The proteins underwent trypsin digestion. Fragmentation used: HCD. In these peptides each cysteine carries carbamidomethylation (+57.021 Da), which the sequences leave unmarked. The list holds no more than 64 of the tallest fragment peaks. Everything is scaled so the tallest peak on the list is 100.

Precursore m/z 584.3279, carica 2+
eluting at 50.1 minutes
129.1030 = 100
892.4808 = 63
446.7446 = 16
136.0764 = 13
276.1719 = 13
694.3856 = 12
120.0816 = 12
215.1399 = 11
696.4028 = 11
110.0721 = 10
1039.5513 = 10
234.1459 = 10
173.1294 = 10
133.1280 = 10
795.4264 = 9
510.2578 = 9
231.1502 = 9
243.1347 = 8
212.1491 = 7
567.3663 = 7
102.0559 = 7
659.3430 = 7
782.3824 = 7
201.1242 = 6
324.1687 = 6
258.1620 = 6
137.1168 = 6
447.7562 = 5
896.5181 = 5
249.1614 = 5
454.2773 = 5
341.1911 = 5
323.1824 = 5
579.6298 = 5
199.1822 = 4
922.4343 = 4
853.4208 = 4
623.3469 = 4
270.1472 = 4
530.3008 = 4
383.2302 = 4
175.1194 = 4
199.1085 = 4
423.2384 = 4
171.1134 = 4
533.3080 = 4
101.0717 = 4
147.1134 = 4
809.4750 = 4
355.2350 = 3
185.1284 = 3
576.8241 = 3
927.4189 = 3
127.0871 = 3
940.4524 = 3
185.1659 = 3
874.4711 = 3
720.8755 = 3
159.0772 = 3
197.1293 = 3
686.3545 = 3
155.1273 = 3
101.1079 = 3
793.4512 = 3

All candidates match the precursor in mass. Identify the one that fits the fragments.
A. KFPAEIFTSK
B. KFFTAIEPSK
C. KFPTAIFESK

The answer is KFPTAIFESK, option C.

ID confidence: very high
What each peak is: 129.10 (y(1)-H2O) | 892.48 (y(8)) | 446.74 (y(8)++) | 276.17 (b(2)) | 694.39 (y(6)) | 120.08 (imm(F)) | 1039.55 (y(9)) | 234.15 (y(2)) | 795.43 (y(7)) | 510.26 (y(4)) | 102.06 (imm(E)) | 659.34 (internal-PTAIFE) | 258.16 (b(2)-H2O) | 623.35 (y(5)) | 270.15 (internal-PTA) | 530.30 (internal-PTAIF) | 383.23 (internal-PTAI) | 147.11 (y(1)) | 874.47 (y(8)-H2O) | 101.11 (a(1))